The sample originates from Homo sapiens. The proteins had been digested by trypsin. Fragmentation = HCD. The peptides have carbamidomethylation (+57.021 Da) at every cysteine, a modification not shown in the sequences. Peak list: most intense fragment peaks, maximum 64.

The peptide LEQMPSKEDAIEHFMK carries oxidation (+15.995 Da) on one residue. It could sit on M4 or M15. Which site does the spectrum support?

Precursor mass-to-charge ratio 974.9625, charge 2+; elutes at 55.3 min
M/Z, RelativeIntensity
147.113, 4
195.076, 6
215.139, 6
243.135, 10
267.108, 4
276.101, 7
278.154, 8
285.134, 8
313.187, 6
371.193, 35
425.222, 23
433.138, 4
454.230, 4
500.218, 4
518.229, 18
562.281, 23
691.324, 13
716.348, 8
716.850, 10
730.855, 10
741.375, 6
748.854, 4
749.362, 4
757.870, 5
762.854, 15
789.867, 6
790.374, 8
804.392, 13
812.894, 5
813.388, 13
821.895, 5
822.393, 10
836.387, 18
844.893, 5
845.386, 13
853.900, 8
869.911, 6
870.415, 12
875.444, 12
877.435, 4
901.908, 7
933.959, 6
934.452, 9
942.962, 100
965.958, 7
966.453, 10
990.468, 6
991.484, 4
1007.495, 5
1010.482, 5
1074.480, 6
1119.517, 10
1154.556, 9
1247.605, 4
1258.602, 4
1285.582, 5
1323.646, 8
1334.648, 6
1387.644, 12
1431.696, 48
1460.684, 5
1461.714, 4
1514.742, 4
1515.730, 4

M4 bears the modification, and the peptide is LEQM[+15.9949]PSKEDAIEHFMK. y3 at 425.222, y4 at 562.281 and y12 at 1431.696 can be explained by M4 but not by M15.

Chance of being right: 0.99
Matched peaks: 147.113 y1, 215.139 a2, 243.135 b2, 267.108 int. EH, 276.101 int. QM[+15.9949], 278.154 y2, 285.134 int. HF, 313.187 int. PSK, 371.193 b3, 425.222 y3, 454.230 b4-CH4SO, 500.218 b4-H2O, 518.229 b4, 562.281 y4, 691.324 y5, 716.348 y12++, 716.850 y12++ M+1, 757.870 y13-CH4SO++, 762.854 b13++, 789.867 y13++, 790.374 y13++ M+1, 813.388 b7-NH3, 821.895 y14-CH4SO++, 836.387 b14++, 844.893 y14-H2O++, 845.386 y14-NH3++, 853.900 y14++, 875.444 y7, 901.908 b15++, 942.962 prec-CH4SO++, 965.958 prec-H2O++, 966.453 prec-NH3++, 990.468 y8, 1010.482 b9-CH4SO, 1074.480 b9, 1119.517 y9, 1247.605 y10, 1258.602 b11, 1323.646 b12-CH4SO, 1334.648 y11, 1387.644 b12, 1431.696 y12, 1514.742 y13-CH4SO